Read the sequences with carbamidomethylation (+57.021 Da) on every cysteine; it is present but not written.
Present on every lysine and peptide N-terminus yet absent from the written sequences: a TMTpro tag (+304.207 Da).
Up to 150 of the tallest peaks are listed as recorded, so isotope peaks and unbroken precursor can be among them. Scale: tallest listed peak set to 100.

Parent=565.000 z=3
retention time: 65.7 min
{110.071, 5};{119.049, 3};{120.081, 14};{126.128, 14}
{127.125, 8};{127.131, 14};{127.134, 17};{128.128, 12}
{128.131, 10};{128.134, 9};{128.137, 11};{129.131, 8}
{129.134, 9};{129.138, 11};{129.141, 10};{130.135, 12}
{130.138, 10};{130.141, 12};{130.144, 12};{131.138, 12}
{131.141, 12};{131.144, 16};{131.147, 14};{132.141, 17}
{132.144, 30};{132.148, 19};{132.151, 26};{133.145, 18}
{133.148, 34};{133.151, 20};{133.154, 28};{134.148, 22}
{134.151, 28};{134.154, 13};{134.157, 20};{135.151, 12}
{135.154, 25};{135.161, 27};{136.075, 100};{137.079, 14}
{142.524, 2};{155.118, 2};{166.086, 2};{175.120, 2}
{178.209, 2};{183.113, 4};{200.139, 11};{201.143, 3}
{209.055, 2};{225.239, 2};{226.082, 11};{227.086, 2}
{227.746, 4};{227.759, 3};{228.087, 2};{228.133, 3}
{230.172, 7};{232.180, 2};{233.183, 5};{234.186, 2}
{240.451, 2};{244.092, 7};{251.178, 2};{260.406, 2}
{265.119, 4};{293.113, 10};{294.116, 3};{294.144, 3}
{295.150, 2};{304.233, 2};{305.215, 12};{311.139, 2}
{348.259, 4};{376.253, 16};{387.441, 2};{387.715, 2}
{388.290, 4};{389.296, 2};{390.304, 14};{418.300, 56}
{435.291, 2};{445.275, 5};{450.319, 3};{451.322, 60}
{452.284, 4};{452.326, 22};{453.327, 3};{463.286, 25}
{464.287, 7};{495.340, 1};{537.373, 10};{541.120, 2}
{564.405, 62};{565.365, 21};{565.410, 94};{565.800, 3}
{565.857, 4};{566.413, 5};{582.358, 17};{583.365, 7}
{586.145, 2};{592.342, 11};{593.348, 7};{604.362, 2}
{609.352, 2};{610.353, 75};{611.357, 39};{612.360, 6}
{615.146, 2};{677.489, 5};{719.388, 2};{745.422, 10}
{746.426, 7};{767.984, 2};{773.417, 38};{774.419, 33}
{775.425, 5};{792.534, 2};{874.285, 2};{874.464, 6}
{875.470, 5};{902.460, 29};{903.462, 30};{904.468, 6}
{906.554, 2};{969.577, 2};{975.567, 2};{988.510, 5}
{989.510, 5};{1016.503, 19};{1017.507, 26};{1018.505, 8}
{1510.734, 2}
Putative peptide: ASFYENIIK
Reliability: high
Mods: only the fixed ones
Intensity explained: 76%
Cleavages seen: 7 of 8
Protein: Dedicator of cytokinesis protein 5 (DOCK5, Q9H7D0)
Protein positions: 1346-1354
Protein's organism: Homo sapiens
Annotated peaks: 120.08 immonium F, 126.13 reporter ion, 127.13 reporter ion, 127.13 reporter ion, 127.13 reporter ion, 128.13 reporter ion, 128.13 reporter ion, 128.13 reporter ion, 128.14 reporter ion, 129.13 reporter ion, 129.13 reporter ion, 129.14 reporter ion, 129.14 reporter ion, 130.14 reporter ion, 130.14 reporter ion, 130.14 reporter ion, 130.14 reporter ion, 131.14 reporter ion, 131.14 reporter ion, 131.14 reporter ion, 131.15 reporter ion, 132.14 reporter ion, 132.14 reporter ion, 132.15 reporter ion, 132.15 reporter ion, 133.15 reporter ion, 133.15 reporter ion, 133.15 reporter ion, 133.15 reporter ion, 134.15 reporter ion, 134.15 reporter ion, 134.15 reporter ion, 134.16 reporter ion, 135.15 reporter ion, 135.15 reporter ion, 135.16 reporter ion, 136.08 immonium Y, 137.08 immonium Y 13C, 200.14 internal-NI-CO, 201.14 internal-NI-CO 13C, 226.08 internal-EN-H2O, 227.09 internal-EN-H2O 13C, 228.13 internal-NI, 244.09 internal-EN, 265.12 internal-YE-CO, 293.11 internal-YE, 294.12 internal-YE 13C, 305.22 intact tag, 311.14 internal-FY, 348.26 a1, 376.25 b1, 435.29 a2, 445.28 b2-H2O, 451.32 y1, 452.33 y1 13C, 453.33 y1 13C2, 463.29 b2, 464.29 b2 13C, 582.36 a3, 583.37 a3 13C, 592.34 b3-H2O, 593.35 b3-H2O 13C, 610.35 b3, 611.36 b3 13C, 612.36 b3 13C2, 677.49 y3, 745.42 a4, 746.43 a4 13C, 773.42 b4, 774.42 b4 13C, 775.43 b4 13C2, 874.46 a5, 875.47 a5 13C, 902.46 b5, 903.46 b5 13C, 904.47 b5 13C2, 988.51 a6, 989.51 a6 13C, 1016.50 b6

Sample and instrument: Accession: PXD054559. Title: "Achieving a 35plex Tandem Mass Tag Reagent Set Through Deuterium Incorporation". The sample material stems from Homo sapiens. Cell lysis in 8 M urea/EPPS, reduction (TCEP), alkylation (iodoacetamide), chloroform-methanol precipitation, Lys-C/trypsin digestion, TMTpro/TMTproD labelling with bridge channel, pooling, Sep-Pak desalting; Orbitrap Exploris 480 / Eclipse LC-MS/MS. Experimental condition: material: cells. Peptides were produced with trypsin as the protease. Fragmentation method: HCD.